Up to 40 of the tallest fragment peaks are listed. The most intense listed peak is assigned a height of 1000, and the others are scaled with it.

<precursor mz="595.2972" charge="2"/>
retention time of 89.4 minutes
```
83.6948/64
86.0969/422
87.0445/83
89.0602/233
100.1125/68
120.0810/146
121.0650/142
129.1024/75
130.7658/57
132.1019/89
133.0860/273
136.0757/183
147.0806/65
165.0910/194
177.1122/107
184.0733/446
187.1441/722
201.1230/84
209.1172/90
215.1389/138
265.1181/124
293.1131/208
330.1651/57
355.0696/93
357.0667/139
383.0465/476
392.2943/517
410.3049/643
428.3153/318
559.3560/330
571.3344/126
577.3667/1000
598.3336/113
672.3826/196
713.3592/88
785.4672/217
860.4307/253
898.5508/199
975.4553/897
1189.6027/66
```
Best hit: TIDFDFLRY
Certainty: likely
Not ruled out: LTDFDIRFY (unlikely)
Fragment ions, assuming the first: {"imm(L/I)": 86.0969, "imm(F)": 120.0810, "imm(Y)": 136.0757, "a2": 187.1441, "b2": 215.1389, "b3": 330.1651, "y4": 598.3336, "y5": 713.3592, "y6": 860.4307, "y7": 975.4553}

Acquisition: The biological source of the sample is Homo sapiens. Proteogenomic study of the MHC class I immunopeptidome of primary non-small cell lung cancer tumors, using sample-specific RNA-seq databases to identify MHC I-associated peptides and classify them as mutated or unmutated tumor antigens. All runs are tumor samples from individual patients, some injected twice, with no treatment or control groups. The sample: material: lung tumor tissue; clinical group: non-small cell lung carcinoma; extract: MHC class I immunoprecipitation (W6/32), eluted peptides. The peptides were analyzed without enzymatic digestion. Instrument for these spectra: orbitrap.